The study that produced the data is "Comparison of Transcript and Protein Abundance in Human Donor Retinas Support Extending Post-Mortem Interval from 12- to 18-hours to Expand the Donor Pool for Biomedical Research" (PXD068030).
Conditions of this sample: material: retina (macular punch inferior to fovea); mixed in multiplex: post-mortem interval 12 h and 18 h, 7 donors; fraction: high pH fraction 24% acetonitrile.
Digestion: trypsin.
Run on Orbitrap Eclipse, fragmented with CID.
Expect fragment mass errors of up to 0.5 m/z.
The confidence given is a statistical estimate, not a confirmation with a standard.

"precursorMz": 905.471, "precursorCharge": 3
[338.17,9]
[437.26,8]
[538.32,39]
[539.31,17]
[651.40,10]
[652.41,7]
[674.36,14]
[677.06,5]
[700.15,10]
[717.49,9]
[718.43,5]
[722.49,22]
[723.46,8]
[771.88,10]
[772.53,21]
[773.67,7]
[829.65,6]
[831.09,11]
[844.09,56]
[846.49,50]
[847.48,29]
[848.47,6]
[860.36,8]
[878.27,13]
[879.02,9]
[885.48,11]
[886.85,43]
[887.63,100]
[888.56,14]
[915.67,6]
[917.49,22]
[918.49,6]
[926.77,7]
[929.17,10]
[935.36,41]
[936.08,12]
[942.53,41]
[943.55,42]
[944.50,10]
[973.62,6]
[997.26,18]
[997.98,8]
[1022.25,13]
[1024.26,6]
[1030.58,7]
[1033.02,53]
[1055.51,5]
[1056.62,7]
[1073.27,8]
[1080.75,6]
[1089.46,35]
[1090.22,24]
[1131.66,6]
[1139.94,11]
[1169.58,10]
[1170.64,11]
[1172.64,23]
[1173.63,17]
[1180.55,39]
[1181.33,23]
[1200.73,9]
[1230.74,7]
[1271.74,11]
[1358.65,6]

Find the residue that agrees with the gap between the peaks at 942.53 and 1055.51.
Subtraction gives 112.98, which matches the residue mass of leucine or isoleucine (L/I) (113.08).

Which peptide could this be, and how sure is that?
(+304.21)-ALEVEPDNPEFNIGYAITVYR
ID confidence: almost certain, 99%

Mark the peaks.
* 338.17 = y2
* 437.26 = y3
* 538.32 = y4
* 539.31 = y4 M+1
* 651.40 = y5
* 700.15 = b10++
* 717.49 = b4
* 718.43 = b4 M+1
* 722.49 = y6
* 771.88 = y13++
* 846.49 = b5
* 847.48 = b5 M+1
* 885.48 = y7
* 886.85 = b13++ or y15++
* 935.36 = y16++
* 942.53 = y8
* 943.55 = b6
* 944.50 = b6 M+1
* 997.26 = b15++
* 1030.58 = a7
* 1055.51 = y9
* 1089.46 = b17++
* 1139.94 = b18++
* 1169.58 = y10
* 1172.64 = b8
* 1173.63 = b8 M+1

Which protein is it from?
Interferon-induced protein with tetratricopeptide repeats 5 (IFIT5, Q13325), residues 166 to 186.

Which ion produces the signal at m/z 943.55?
m/z 943.55 is identified as b6, representing the first 6 residues (ALEVEP), charge 1+.

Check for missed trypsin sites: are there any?
Zero missed sites.